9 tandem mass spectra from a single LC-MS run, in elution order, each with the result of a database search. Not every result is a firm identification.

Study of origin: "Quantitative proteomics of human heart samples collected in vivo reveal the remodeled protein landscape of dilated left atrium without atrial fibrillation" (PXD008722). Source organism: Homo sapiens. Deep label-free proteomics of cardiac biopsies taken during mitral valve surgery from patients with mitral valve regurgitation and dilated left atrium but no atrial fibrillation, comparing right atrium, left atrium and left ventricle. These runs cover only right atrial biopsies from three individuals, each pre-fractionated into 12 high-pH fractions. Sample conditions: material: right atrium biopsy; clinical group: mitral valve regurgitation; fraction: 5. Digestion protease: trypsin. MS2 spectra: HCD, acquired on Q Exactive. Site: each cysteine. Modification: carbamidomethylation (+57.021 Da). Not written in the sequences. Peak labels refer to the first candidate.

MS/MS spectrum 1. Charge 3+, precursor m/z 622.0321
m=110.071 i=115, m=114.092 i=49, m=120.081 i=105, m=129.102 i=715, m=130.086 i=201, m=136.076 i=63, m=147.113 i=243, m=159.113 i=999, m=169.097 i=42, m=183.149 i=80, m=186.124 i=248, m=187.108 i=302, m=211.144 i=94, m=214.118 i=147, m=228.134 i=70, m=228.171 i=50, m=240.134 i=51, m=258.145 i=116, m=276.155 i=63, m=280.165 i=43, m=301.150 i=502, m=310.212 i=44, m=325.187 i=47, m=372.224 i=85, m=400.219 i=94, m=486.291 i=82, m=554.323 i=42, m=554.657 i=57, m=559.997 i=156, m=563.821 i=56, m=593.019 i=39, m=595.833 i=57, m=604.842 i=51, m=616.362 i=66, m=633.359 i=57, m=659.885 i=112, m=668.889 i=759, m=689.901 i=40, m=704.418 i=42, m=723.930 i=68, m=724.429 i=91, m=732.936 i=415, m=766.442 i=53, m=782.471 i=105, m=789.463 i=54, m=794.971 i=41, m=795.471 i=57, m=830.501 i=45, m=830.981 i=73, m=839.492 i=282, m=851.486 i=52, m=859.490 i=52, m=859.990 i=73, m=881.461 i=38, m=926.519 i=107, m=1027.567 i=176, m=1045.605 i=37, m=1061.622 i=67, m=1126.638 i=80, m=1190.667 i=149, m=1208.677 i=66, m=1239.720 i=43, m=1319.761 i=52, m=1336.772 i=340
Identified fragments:
mz,ion
110.071,Imm-H
120.081,Imm-F
129.102,y1-H2O
130.086,y1-NH3
147.113,y1
159.113,a2
169.097,b2-H2O
183.149,PL-CO internal
186.124,VN-CO internal
187.108,b2
211.144,PL internal
214.118,VN internal
228.171,VK internal
258.145,y2-H2O
276.155,y2
301.150,b3
310.212,PLV internal
372.224,a4
400.219,b4
486.291,y4
559.997,y14^3
563.821,y9^2
593.019,y15^3
616.362,b11^2
633.359,y5
659.885,y11-H2O^2
668.889,y11^2
689.901,b12^2
704.418,PLVTHR internal
723.930,y12-H2O^2
724.429,y12-NH3^2
732.936,y12^2
782.471,y13^2
789.463,y6
794.971,b14^2
795.471,b14^2+i
830.981,y14-NH3^2
839.492,y14^2
859.490,b15^2
859.990,b15^2+i
926.519,y7
1027.567,y8
1126.638,y9
1239.720,y10
1336.772,y11
Peptide matches:
- SVNVKPLVTHRFPLEK [99%]

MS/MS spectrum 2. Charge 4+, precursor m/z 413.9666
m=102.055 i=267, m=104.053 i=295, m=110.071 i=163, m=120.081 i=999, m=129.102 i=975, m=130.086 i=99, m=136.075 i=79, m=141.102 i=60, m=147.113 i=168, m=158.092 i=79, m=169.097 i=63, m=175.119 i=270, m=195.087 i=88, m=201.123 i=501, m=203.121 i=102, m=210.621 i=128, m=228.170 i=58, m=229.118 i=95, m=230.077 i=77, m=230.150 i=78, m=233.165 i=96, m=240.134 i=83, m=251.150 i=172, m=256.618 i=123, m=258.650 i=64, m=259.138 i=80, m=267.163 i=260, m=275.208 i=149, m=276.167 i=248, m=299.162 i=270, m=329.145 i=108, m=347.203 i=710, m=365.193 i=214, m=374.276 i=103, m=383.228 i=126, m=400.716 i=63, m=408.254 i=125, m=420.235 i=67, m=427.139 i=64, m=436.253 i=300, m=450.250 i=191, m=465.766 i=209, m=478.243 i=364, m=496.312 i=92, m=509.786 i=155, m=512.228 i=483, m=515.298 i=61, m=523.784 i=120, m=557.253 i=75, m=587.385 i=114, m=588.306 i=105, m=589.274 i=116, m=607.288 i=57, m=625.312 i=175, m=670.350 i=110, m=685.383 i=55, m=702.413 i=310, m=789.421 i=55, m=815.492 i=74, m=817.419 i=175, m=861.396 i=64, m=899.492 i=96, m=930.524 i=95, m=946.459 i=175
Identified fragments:
mz,ion
102.055,Imm-E
104.053,Imm-M
120.081,Imm-F
158.092,y1-NH3
175.119,y1
230.150,b2
259.138,y2-NH3
276.167,y2
347.203,y3
400.716,b7^2
450.250,b8^2
478.243,y4
523.784,b9^2
588.306,b10^2
589.274,y5-H2O
607.288,y5
899.492,b8
Peptide matches:
- TKEGVREVFEMATR [99%]
Likely co-fragmented peptide: LHNM[Oxidation]IVDLDNVVKK (4+), giving y1 147.113, b2 251.150, y2 275.208, b3 365.193, y3 374.276, b4 512.228, y5 587.385, b5 625.312, y6 702.413, y7 815.492, y8 930.524

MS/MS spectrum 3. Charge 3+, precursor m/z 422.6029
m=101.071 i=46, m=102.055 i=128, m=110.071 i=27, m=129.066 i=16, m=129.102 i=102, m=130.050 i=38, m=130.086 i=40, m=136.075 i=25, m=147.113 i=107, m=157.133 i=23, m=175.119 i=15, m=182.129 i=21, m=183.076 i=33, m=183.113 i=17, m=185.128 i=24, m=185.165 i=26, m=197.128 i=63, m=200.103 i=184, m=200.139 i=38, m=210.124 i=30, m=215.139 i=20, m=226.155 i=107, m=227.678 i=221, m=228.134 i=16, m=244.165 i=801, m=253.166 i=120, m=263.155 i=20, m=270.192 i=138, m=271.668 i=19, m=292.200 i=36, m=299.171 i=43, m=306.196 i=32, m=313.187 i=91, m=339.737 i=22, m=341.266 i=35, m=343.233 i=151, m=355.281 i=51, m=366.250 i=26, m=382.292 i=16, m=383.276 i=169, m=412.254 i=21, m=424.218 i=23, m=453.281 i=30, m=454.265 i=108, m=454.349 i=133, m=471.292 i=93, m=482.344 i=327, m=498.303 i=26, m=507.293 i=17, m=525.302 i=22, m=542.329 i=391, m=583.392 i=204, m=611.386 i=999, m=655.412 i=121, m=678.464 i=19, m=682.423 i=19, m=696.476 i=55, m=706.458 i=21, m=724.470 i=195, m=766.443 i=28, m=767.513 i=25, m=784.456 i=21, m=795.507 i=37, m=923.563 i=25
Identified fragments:
mz,ion
101.071,Imm-Q
102.055,Imm-E
129.102,y1-H2O
130.086,y1-NH3
147.113,y1
157.133,IA-CO internal
185.128,IA internal
197.128,VP internal
200.103,AQ internal
200.139,QV-CO internal
226.155,y2-H2O
228.134,QV internal
244.165,y2
253.166,b2-NH3
263.155,y5-NH3^2
270.192,b2
271.668,y5^2
299.171,AQV internal
306.196,b5^2
313.187,IAQ internal
343.233,y3
355.281,a3
366.250,b3-NH3
383.276,b3
412.254,IAQV internal
453.281,b8-H2O^2
454.265,y4-NH3
454.349,a4
471.292,y4
482.344,b4
498.303,RLVE internal
525.302,y5-NH3
542.329,y5
583.392,a5
611.386,b5
655.412,y6
696.476,a6
706.458,b6-H2O
724.470,b6
766.443,y7-H2O
767.513,a7
784.456,y7
795.507,b7
923.563,b8
Peptide matches:
- LRLVEIAQVPK [99%]

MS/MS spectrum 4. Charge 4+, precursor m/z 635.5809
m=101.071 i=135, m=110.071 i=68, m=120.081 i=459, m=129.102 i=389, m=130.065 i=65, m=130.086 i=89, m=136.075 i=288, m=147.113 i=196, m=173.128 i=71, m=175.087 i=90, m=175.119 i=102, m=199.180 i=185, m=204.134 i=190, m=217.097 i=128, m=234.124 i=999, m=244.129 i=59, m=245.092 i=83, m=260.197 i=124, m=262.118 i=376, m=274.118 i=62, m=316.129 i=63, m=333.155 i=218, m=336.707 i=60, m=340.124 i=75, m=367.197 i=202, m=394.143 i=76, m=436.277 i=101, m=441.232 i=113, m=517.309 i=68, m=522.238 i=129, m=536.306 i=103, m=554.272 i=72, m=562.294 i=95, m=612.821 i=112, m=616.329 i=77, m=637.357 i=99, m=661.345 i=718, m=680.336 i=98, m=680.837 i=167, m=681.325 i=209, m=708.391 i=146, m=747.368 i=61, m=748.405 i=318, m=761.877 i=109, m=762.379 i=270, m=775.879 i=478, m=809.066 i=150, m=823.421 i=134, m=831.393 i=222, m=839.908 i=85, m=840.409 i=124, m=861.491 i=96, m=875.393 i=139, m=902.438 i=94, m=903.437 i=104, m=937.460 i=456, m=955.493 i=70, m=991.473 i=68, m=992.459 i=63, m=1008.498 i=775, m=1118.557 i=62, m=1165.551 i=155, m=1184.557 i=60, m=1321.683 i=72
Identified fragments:
mz,ion
101.071,Imm-Q
120.081,Imm-F
129.102,y1-H2O
130.086,y1-NH3
136.075,Imm-Y
147.113,y1
199.180,a2
204.134,y2
367.197,y3
394.143,DFM internal
441.232,y14^3
522.238,KDFM internal
562.294,y12^2
612.821,y13^2
661.345,y14^2
747.368,y16^2
748.405,b6
775.879,y17^2
831.393,y18-NH3^2
839.908,y18^2
840.409,y18^2+i
861.491,b7
1321.683,y14
Peptide matches:
- IIKDFMIQGGDPTGTGRGGASIYGK [90%]

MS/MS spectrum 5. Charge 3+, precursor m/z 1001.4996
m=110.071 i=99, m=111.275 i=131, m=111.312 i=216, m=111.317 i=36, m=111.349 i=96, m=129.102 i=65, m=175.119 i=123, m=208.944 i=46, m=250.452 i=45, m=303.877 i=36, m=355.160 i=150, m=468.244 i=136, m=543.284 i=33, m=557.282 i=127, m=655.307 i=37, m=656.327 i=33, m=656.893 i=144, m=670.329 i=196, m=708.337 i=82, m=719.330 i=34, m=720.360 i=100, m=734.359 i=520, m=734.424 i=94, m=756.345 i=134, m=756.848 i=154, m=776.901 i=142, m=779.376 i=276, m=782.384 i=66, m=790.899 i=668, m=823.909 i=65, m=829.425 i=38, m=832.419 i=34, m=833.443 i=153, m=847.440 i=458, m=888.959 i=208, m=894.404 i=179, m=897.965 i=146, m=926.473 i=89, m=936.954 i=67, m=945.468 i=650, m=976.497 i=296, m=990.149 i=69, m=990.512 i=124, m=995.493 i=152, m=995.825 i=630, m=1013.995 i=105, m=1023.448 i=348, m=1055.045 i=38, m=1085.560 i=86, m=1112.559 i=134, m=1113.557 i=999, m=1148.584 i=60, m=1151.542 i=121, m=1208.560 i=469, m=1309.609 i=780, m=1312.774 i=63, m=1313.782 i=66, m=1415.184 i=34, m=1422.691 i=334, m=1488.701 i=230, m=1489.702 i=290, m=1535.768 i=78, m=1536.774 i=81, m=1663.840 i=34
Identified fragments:
mz,ion
110.071,Imm-H
175.119,y1
355.160,PEQ internal
468.244,PEQL internal
557.282,b9^2
655.307,y12^2
670.329,b11^2
708.337,y6
734.359,b12^2
779.376,y7
782.384,b13-NH3^2
790.899,b13^2
823.909,y15-NH3^2
829.425,b7
832.419,y15^2
847.440,b14^2
888.959,b15-H2O^2
894.404,y8
897.965,b15^2
926.473,b16^2
936.954,y17-NH3^2
945.468,y17^2
976.497,b8
995.493,prec-H2O^3
995.825,prec-NH3^3
1013.995,y18^2
1023.448,y9
1055.045,b18^2
1085.560,a9
1112.559,b19^2
1113.557,b9
1151.542,y10
1208.560,y11
1309.609,y12
1422.691,y13
1535.768,y14
1536.774,y14+i
1663.840,y15
Peptide matches:
- NGPYRQLFHPEQLITGKEDAANNYAR [99%]

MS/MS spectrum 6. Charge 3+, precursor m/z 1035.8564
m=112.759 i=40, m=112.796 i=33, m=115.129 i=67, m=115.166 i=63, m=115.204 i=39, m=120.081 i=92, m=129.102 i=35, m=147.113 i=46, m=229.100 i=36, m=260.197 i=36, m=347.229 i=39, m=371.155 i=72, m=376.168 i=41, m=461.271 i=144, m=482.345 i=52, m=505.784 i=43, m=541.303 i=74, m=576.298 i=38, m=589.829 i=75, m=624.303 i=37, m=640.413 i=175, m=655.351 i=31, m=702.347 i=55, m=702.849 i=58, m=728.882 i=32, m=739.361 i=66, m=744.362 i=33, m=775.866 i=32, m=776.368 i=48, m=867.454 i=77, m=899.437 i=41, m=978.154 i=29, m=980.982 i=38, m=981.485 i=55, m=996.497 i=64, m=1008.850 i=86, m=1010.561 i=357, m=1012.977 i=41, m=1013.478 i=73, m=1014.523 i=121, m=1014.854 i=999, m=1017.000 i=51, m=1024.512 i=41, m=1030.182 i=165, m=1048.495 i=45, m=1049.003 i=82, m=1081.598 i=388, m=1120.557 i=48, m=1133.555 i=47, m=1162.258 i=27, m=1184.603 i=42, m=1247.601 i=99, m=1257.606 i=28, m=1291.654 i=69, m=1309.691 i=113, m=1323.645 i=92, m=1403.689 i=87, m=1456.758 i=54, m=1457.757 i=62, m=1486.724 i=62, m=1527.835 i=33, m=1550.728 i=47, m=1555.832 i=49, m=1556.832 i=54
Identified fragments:
mz,ion
120.081,b2-NH3^2
129.102,y1-H2O
147.113,y1
229.100,PM internal
260.197,y2
347.229,y3
371.155,PSAD internal
376.168,PMF internal
461.271,y4
482.345,b4
505.784,b10^2
541.303,b11^2
576.298,y5
589.829,b12^2
624.303,y10^2
640.413,b6
655.351,b13^2
702.347,y12^2
702.849,y12^2+i
728.882,b14^2
739.361,y6
775.866,y13^2
776.368,y13^2+i
867.454,y7
980.982,y17-CH4SO^2
981.485,y17-CH4SO^2+i
996.497,y8
1010.561,b10
1012.977,y17^2
1013.478,y17^2+i
1014.523,prec-CH4SO^3
1030.182,prec-NH3^3
1048.495,y18^2
1049.003,y18^2+i
1081.598,b11
1133.555,y9
1247.601,y10
1309.691,b13
1403.689,y12
1456.758,b14
1457.757,b14+i
1486.724,y13-CH4SO
1527.835,a15
1550.728,y13
1555.832,b15
1556.832,b15+i
Peptide matches:
- RVIISAPSADAPMFVM[Oxidation]GVNHEKYDNSLK [99%]

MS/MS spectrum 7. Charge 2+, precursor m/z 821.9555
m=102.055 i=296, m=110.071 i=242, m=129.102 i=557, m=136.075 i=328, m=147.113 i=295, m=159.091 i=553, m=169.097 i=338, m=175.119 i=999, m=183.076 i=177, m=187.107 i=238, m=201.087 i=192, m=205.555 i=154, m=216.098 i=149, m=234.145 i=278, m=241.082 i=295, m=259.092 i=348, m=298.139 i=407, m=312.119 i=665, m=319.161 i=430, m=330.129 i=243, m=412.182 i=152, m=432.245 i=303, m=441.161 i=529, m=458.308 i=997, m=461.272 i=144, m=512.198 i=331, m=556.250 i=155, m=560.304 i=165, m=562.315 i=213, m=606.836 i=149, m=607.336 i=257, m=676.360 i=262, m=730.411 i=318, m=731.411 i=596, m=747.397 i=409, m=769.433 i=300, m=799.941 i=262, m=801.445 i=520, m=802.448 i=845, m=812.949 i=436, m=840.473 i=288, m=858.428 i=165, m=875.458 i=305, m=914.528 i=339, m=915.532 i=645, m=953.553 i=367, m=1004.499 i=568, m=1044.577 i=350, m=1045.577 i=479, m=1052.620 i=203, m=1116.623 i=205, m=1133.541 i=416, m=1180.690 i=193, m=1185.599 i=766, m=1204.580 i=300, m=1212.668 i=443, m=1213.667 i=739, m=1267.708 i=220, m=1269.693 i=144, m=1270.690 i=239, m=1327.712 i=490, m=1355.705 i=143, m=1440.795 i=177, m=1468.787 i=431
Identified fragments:
mz,ion
159.091,Imm-W
175.119,y1
216.098,SGA internal
458.308,y4
556.250,b6-H2O
769.433,y7-NH3
812.949,prec-H2O^2
840.473,y8-NH3
953.553,y9-NH3
1052.620,y10-NH3
1185.599,b12
1267.708,y13-NH3
1327.712,a14
1355.705,b14
1440.795,a15
1468.787,b15
Peptide matches:
- ATWSGAVLAGRDAVLR [60%]
Likely co-fragmented peptide: VSEGGPAEIAGLQIGDK (2+), giving y1 147.113, b2 187.107, y3 319.161, y4 432.245, y5 560.304, y7 730.411, y8 801.445, y9 914.528

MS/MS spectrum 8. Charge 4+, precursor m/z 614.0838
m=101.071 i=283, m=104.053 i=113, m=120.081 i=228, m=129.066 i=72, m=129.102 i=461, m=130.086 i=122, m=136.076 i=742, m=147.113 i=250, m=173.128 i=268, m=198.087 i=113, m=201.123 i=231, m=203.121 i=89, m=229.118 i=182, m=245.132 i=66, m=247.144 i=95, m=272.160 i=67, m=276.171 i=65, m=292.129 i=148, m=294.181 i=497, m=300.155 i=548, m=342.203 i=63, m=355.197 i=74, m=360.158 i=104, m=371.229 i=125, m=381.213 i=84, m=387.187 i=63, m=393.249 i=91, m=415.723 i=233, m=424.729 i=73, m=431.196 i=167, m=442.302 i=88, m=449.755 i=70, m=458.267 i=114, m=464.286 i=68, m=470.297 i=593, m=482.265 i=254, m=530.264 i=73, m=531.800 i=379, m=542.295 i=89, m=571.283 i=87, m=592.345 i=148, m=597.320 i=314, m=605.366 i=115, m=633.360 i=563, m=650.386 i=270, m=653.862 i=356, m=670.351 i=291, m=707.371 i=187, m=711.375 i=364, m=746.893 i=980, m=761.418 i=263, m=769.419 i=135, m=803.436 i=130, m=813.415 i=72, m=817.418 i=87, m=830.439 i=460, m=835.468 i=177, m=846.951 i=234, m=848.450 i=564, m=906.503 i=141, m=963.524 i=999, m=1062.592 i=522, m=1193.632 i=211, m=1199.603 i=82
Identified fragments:
mz,ion
101.071,Imm-Q
104.053,Imm-M
120.081,Imm-F
129.066,GA internal
129.102,y1-H2O
130.086,y1-NH3
136.076,Imm-Y
147.113,y1
173.128,SI-CO internal
201.123,SI internal
229.118,EV internal
245.132,LM internal
247.144,VF internal
272.160,SIA internal
276.171,y2-H2O
292.129,YQ internal
294.181,y2
300.155,IAD internal
342.203,LEV internal
360.158,DLM internal
371.229,b3
381.213,b6^2
387.187,SIAD internal
393.249,y3
415.723,b7-H2O^2
424.729,b7^2
431.196,ADLM internal
442.302,a4
464.286,y4
470.297,b4
482.265,y9^2
531.800,y10^2
592.345,y5
597.320,y11^2
605.366,a5
633.360,b5
653.862,y12^2
707.371,y6
711.375,y13^2
746.893,y14^2
761.418,b6
803.436,y15^2
830.439,b7-H2O
835.468,y7
846.951,y16^2
848.450,b7
906.503,y8
963.524,y9
1062.592,y10
1193.632,y11
Peptide matches:
- KLEVYQSIADLMVGAKDQAVFK [99%]

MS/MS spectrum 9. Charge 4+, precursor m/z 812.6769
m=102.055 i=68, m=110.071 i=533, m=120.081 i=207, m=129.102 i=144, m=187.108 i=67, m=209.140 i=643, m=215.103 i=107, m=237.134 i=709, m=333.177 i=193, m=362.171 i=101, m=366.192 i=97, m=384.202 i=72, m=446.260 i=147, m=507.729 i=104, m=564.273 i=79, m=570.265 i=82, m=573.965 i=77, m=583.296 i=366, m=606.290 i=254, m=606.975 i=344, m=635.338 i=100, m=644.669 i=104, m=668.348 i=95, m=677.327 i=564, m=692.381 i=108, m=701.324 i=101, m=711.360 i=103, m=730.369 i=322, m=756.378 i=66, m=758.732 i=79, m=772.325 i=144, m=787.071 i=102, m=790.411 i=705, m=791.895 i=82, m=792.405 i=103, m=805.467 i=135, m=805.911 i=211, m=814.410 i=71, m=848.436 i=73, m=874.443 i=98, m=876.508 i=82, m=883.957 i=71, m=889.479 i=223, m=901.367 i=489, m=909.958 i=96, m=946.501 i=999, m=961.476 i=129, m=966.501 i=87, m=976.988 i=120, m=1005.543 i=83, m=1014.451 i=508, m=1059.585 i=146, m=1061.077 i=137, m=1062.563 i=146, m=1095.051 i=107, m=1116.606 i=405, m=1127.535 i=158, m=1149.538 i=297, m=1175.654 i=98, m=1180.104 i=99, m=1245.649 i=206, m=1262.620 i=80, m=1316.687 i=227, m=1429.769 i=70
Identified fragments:
mz,ion
102.055,Imm-E
110.071,Imm-H
120.081,Imm-F
129.102,y1-H2O
209.140,a2
237.134,b2
333.177,y3
366.192,b3-H2O
384.202,b3
446.260,y4
507.729,b9^2
564.273,b10^2
570.265,b5
583.296,b16^3
606.290,y5
606.975,b17^3
644.669,b18^3
668.348,b19^3
677.327,y6
711.360,b20^3
730.369,b21^3
772.325,b7
787.071,b23^3
790.411,y7
805.911,b15^2
874.443,b16^2
889.479,y8
901.367,b8
909.958,b17^2
946.501,y9
966.501,b18^2
1014.451,b9
1059.585,y10
1061.077,y21^2
1095.051,b21^2
1116.606,y11
1127.535,b10
1180.104,b23^2
1245.649,y12
1316.687,y13
1429.769,y14
Peptide matches:
- HVFGESDELIGQKVAHALAEGLGVIACIGEK [99%]